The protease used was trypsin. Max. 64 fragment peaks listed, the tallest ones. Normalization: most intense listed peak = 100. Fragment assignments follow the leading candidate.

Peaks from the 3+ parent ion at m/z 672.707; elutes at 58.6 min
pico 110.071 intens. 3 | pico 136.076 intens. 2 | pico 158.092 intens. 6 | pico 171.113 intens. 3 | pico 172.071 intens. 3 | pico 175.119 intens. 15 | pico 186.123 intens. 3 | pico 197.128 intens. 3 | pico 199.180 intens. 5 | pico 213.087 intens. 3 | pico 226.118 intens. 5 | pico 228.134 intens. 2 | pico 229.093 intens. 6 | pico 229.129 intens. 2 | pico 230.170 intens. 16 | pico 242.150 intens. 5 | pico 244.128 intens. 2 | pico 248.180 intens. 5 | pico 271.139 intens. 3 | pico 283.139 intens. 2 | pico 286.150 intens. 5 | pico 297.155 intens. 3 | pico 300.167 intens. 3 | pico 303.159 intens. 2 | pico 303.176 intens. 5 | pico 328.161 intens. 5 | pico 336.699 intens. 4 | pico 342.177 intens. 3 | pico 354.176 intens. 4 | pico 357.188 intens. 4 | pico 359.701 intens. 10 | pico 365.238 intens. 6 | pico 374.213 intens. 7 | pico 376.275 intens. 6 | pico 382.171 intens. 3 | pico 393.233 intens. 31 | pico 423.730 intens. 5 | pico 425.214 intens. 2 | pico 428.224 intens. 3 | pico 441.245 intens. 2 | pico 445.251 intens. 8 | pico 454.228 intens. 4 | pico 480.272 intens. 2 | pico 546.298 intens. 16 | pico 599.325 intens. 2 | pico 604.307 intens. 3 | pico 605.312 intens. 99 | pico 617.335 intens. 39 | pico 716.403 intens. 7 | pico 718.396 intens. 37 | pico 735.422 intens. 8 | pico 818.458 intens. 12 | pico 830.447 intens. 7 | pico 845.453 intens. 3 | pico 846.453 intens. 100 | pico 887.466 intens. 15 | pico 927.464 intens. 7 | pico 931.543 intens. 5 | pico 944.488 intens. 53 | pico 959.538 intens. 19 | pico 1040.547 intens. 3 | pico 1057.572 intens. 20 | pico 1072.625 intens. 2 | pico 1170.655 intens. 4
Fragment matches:
m/z 175.12: y1 +R
m/z 303.18: y3 +GA
m/z 374.21: y4 +A
m/z 445.25: y5 +A
m/z 546.30: y6 +T
m/z 617.34: y7 +A
m/z 716.40: y8 +V
m/z 830.45: y9 +N
m/z 887.47: y10 +G
m/z 944.49: y11 +G
m/z 1057.57: y12 +I
m/z 1170.66: y13 +I
m/z 393.23: b1 +[TMT6plex]-Y
m/z 605.31: b3 +PD
m/z 718.40: b4 +L
m/z 846.45: b5 +Q
m/z 959.54: b6 +I
m/z 1072.63: b7 +I
m/z 158.09: y1-NH3
m/z 229.13: y2-NH3
m/z 286.15: y3-NH3
m/z 357.19: y4-NH3
m/z 428.22: y5-NH3
m/z 599.33: y7-H2O
m/z 300.17: y7-H2O++
m/z 927.46: y11-NH3
m/z 1040.55: y12-NH3
m/z 365.24: a1
m/z 818.46: a5
m/z 931.54: a6
m/z 171.11: int IG
m/z 172.07: int GN
m/z 213.09: int PD
m/z 226.12: int ATA-H2O
m/z 228.13: int IGG
m/z 229.09: int GGN
m/z 242.15: int LQ
m/z 244.13: int ATA
m/z 271.14: int GNV
m/z 328.16: int GGNV
m/z 342.18: int IGGN
m/z 454.23: int PDLQ
m/z 136.08: immonium Y
m/z 230.17: intact tag
Putative IDs:
* [TMT6plex]-YPDLQIIGGNVATAAGAR	99%
Elemental formula: C86[13C]4H147N24[15N]O27 | Monoisotopic mass: 2015.1003 Da | Cleavages seen: 15 of 17 | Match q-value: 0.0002 | Residues whose order the peaks leave open: P2-D3, G16-A17